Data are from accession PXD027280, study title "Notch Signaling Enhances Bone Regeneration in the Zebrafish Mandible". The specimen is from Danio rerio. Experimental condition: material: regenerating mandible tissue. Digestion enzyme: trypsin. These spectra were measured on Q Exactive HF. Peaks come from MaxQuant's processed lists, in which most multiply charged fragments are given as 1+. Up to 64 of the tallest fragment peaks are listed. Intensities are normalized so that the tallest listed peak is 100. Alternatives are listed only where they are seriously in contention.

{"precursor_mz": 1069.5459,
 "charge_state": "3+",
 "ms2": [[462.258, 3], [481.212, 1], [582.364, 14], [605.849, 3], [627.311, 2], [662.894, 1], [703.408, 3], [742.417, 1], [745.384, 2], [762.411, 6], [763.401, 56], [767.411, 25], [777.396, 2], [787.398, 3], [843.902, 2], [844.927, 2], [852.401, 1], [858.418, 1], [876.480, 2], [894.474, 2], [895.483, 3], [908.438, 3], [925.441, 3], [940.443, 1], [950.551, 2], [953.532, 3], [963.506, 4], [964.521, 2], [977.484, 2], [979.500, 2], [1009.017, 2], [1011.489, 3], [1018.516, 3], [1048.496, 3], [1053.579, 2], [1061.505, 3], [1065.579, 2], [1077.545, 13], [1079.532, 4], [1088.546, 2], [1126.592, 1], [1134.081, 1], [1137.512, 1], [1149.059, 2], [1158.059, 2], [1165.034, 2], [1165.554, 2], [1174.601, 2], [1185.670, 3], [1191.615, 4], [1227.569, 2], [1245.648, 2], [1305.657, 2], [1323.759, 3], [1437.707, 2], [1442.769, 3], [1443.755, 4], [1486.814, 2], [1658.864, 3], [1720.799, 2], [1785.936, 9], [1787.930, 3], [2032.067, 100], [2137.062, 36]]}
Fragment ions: 763.401 -> y7, 582.364 -> b6, 963.506 -> y9, 1191.615 -> y11, 1061.505 -> y10-NH3, 1323.759 -> b13, 605.849 -> b12++, 1486.814 -> b14, 1720.799 -> y16, 1174.601 -> y11-NH3, 950.551 -> b10, 876.480 -> y8, 852.401 -> y16-NH3++
Sequences that fit:
  KLPSGVPASLLM(ox)LYADNNDIDSIPN(deam)GYLAK | 0.90
Modified residues: oxidation on M12 and deamidation on N25
Molecular formula: C143H228N34O47S
Calculated monoisotopic mass: 3205.6217 Da
Precursor mass error: -1.8 ppm
Bond coverage: 9 of 29
Source protein: Lumican (lum, Q6IQQ7)
Residues: 204-233
Taxon: Danio rerio
Precursor neutral mass: 3205.616 Da